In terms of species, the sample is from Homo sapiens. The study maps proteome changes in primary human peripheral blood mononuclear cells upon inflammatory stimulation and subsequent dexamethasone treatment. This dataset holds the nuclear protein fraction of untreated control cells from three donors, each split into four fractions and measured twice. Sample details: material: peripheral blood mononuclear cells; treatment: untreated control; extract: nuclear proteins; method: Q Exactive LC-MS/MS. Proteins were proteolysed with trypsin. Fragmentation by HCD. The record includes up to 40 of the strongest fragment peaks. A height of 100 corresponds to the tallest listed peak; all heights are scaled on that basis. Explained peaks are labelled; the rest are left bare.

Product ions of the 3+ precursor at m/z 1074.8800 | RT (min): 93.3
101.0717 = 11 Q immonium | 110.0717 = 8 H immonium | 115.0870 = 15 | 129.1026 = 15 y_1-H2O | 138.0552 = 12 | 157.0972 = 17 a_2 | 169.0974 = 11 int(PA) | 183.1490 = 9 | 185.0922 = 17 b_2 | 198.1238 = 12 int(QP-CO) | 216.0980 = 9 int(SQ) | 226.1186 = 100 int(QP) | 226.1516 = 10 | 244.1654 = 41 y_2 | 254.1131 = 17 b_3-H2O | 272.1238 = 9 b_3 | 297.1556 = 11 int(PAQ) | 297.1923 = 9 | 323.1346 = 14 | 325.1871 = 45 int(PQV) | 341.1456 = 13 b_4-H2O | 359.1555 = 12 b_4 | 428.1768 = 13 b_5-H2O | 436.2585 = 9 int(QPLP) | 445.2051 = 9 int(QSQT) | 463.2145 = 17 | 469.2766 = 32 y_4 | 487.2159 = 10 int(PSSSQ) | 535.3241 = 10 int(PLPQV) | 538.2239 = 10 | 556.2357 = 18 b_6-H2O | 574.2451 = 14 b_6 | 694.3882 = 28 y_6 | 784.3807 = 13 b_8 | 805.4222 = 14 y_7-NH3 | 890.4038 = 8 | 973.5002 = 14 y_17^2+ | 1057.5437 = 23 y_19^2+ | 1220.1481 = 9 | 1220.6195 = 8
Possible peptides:
1. SPSSSQPLPQVPAPAQSQTQFHVQPQPQPK at M+1 - 50%
2. SPSSSQPLPQ[+0.9840]VPAPAQSQTQFHVQPQPQPK - 40%
From protein: Zyxin (ZYX, Q15942)
Location: 202-231
Precursor neutral mass: 3221.618 Da (M+1 peak)